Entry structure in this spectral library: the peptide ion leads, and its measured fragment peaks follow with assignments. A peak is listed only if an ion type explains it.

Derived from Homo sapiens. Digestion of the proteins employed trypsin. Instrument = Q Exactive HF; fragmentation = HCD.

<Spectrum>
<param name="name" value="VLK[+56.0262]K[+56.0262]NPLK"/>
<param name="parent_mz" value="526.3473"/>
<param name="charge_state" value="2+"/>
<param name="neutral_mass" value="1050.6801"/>
<moz>84.082 86.097 129.103 130.087 147.113 185.165 213.160 260.197 298.212 299.171 357.250 369.249 397.284 420.271 454.268 471.294 476.814 482.333 483.294 596.375 655.414 695.452 839.536 952.620</moz>
<I>40 81 18 14 27 86 20 5 12 5 33 12 13 31 4 26 39 4 20 6 65 7 100 22</I>
<ann>"immonium K-NH3" "immonium L/I" "y1-H2O" "y1-NH3" "y1" "a2" "b2" "y2" "int LK[+56.0262]" "int K[+56.0262]N" "y3" "int K[+56.0262]K[+56.0262]" "b3" "y6++" "y4-NH3" "y4" "y7++" "int LK[+56.0262]K[+56.0262]" "int K[+56.0262]K[+56.0262]N" "int LK[+56.0262]K[+56.0262]N" "y5" "b5" "y6" "y7"</ann>
</Spectrum>
Estimated confidence: fairly high

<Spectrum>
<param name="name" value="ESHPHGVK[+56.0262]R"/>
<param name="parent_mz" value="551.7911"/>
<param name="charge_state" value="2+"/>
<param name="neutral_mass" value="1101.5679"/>
<moz>110.072 158.093 175.119 225.099 235.119 292.139 326.699 336.131 354.140 359.241 375.225 443.754 487.270 515.331 542.787 652.390 732.417 749.442</moz>
<I>39 3 22 4 11 4 7 35 25 2 16 10 7 20 50 16 4 100</I>
<ann>"immonium H" "y1-NH3" "y1" "int SH" "int HP" "int PHG" "y5++" "b3-H2O" "b3" "y2" "y6++" "y7++" "y8++" "y4" "parent-H2O++" "y5" "y6-NH3" "y6"</ann>
</Spectrum>
Estimated confidence: fairly high

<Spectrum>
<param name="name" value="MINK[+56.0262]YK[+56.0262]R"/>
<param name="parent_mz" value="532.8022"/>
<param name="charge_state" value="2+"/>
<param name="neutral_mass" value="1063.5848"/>
<moz>86.097 104.054 112.088 136.076 175.119 217.138 245.131 299.172 359.240 522.307 706.428 803.443 820.469 933.556</moz>
<I>100 21 6 5 37 80 11 6 9 23 18 6 73 13</I>
<ann>"immonium L/I" "immonium M" "immonium R-NH3" "immonium Y" "y1" "a2" "b2" "int NK[+56.0262]" "y2" "y3" "y4" "y5-NH3" "y5" "y6"</ann>
</Spectrum>
Estimated confidence: fairly high